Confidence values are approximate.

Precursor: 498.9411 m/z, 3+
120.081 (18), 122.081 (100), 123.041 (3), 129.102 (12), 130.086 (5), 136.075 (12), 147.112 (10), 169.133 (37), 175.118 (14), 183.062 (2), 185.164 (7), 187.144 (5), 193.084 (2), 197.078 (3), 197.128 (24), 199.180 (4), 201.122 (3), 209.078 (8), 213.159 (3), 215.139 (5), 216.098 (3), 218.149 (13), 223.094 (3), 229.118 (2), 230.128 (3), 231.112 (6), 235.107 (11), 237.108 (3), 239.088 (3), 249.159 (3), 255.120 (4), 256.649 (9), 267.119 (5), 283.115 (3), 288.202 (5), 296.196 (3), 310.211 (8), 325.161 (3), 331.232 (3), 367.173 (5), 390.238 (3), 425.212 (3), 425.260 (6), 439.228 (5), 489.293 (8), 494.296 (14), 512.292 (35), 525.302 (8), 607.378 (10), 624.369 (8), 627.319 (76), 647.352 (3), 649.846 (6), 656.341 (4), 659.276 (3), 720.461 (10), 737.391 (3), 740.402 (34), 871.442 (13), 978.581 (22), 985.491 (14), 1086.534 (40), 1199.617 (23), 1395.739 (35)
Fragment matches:
175.118: y1 +R
288.202: y2 +L
425.260: y3 +H
512.292: y4 +S
256.649: y4++
627.319: y5 +D
740.402: y6 +L
871.442: y7 +M
985.491: y8 +N
1086.534: y9 +T
1199.617: y10 +L
649.846: y11++ +V
1395.739: y12 +P
197.128: b2 +VP
296.196: b3 +V
624.369: b6 +LTN
169.133: a2
185.164: VL-CO internal
187.144: LT-CO internal
201.122: LD-CO internal
213.159: VL internal
215.139: LT internal
216.098: TN internal
229.118: LD internal
310.211: PVL internal
525.302: PVLTN internal
656.341: PVLTNM internal
Candidates, best first:
#1 VPVLTNMLDSHLR	secure
Elemental formula: C65H111N19O19S
Theoretical neutral mass: 1493.8024 Da
Intensity explained: 57%
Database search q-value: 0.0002
Precursor neutral mass: 1493.801 Da

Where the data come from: The sample material stems from Arabidopsis thaliana. The sample: strain: Col-0; extract: anti-YFP co-immunoprecipitate. The protein sample was treated with trypsin for digestion. Mass spectrometer used: Q Exactive. Where isotope peaks gave a fragment's charge, it was converted to its singly charged m/z.